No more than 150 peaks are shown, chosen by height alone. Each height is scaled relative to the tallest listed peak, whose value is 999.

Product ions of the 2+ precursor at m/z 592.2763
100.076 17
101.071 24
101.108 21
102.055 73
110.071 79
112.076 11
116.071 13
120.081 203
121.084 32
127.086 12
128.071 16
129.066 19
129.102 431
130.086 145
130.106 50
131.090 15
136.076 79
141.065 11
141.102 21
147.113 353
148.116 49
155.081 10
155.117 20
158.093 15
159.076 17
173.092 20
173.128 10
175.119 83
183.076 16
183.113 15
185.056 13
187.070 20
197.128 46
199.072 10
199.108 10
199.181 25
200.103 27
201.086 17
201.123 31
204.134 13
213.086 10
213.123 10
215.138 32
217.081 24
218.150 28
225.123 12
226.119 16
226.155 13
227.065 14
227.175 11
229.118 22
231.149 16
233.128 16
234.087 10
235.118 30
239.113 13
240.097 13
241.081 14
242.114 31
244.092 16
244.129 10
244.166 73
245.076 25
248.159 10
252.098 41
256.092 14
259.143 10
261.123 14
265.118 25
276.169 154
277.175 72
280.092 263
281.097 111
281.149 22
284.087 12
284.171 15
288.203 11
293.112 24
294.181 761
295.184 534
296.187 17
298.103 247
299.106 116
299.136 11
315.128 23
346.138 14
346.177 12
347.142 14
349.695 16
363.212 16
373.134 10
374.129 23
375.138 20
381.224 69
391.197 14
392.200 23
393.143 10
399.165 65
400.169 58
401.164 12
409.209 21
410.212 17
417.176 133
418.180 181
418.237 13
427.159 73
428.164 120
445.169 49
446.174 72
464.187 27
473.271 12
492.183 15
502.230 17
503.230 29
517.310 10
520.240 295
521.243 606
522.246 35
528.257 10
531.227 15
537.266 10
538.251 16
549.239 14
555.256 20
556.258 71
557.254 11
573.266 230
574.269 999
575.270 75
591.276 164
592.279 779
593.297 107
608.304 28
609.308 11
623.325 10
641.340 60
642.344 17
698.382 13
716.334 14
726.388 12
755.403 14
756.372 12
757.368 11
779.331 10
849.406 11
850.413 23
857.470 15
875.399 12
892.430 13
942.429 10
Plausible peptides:
  (fo)-VNGEDPYPHK (prob. 40%)
Neutral mass: 1182.538 Da
Annotation: 129.102 = y1-H2O | 147.113 = y1 | 130.086 = y1-NH3 | 110.071 = immonium H | 136.076 = immonium Y | 102.055 = immonium E | 381.224 = y3 | 641.340 = y5 | 130.106 = y1-H2O iso1 | 148.116 = y1 iso1 | 242.114 = b2 | 101.108 = immonium K | 100.076 = a1 | 642.344 = y5 iso1 | 363.212 = y3-H2O | 128.071 = b1 | 131.090 = y1-NH3 iso1 | 284.171 = y2 | 756.372 = y6 | 299.136 = b3 | 942.429 = y8

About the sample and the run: Sample: Homo sapiens. Experimental condition: strain: VCaP; material: prostate cancer cell line. Digest: trypsin. Acquired on Q Exactive Plus with HCD.